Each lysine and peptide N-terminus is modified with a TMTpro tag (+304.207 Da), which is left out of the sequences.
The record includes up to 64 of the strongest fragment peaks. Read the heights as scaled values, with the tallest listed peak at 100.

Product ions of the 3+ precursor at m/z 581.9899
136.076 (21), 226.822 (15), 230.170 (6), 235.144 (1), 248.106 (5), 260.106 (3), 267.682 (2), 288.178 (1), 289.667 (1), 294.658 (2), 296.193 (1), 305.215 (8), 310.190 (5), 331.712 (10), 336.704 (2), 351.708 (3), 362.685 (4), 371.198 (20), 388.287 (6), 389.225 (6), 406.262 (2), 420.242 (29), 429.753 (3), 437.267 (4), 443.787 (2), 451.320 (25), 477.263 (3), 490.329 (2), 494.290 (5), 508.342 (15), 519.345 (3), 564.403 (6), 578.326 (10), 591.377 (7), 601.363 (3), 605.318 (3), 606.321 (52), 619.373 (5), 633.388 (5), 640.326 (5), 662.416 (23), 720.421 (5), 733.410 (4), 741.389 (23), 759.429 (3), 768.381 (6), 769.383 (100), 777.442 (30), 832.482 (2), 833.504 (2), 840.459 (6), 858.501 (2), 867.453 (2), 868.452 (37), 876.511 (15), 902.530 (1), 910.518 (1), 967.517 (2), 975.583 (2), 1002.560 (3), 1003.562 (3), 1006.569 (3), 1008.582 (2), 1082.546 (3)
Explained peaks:
- y1 +K, 451.320
- y2 +G, 508.342
- y3 +T[-18.0106], 591.377
- y3²⁺, 296.193
- y4 +A, 662.416
- y4²⁺, 331.712
- y5 +D, 777.442
- y5²⁺, 389.225
- y6 +V, 876.511
- y7 +V, 975.583
- b1 +D, 420.242
- b2 +W, 606.321
- b3 +Y, 769.383
- b4 +V, 868.452
- b5 +V, 967.517
- b6 +D, 1082.546
- y2-H2O, 490.329
- y5-H2O, 759.429
- y6-H2O, 858.501
- y6-H2O²⁺, 429.753
- a2, 578.326
- a3, 741.389
- a4, 840.459
- imm Y, 136.076
- cleaved tag, 305.215
Match: DWYVVDAT[-18.0106]GK
Reliability: very likely
Elemental formula: C69[13C]14H124N14[15N]4O22 | Calculated mass: 1742.9489 Da | Share of listed intensity explained: 73% | Bonds covered: 9 of 9 | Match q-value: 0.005 | Observed mass: 1742.948 Da | Residues whose order the peaks leave open: none

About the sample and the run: Proteins were cut into peptides with trypsin. Instrument used: Orbitrap Fusion Lumos.